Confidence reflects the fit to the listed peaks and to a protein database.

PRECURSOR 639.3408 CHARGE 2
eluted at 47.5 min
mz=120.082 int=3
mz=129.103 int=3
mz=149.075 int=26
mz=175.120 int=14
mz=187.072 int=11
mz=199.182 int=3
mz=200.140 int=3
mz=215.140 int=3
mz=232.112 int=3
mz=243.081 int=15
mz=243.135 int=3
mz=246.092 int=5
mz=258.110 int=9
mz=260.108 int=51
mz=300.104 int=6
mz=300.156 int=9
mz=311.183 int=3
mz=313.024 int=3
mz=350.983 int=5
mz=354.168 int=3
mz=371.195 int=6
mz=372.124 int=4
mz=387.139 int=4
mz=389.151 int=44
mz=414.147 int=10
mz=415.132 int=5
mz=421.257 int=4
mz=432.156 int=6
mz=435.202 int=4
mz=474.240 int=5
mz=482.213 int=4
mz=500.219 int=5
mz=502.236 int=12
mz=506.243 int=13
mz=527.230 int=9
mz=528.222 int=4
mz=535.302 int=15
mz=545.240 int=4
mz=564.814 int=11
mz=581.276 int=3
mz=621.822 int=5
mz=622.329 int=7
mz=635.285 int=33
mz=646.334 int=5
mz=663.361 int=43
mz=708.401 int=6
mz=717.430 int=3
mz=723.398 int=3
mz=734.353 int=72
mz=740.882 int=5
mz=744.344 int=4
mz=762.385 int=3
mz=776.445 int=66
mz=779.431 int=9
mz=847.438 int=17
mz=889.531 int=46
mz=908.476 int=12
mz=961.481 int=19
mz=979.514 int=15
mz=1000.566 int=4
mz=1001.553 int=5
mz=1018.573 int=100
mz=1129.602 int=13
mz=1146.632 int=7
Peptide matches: {"MQEIIQNFVR": 0.99}
Modified residues: none
Molecular formula: C56H92N16O16S
Precursor error: +5.7 ppm
Matched intensity: 57%
Cleavages seen: 8 of 9
Source protein: Protein NDRG2 (NDRG2, Q9UN36)
Position in protein: 88-97
Neutral mass: 1276.667 Da
Ion assignments:
120.082,F immonium
175.120,y1
215.140,int. EI-CO
232.112,a2
243.081,b2-NH3
243.135,int. EI
258.110,int. QE
260.108,b2
371.195,int. QEI
372.124,b3-NH3
389.151,b3
421.257,y3
474.240,a4
502.236,b4
535.302,y4
564.814,y9-H2O^2
646.334,y5-NH3
663.361,y5
776.445,y6
889.531,y7
1000.566,y8-H2O
1001.553,y8-NH3
1018.573,y8
1129.602,y9-NH3
1146.632,y9

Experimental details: organism=Homo sapiens. MS/MS fragmentation: HCD.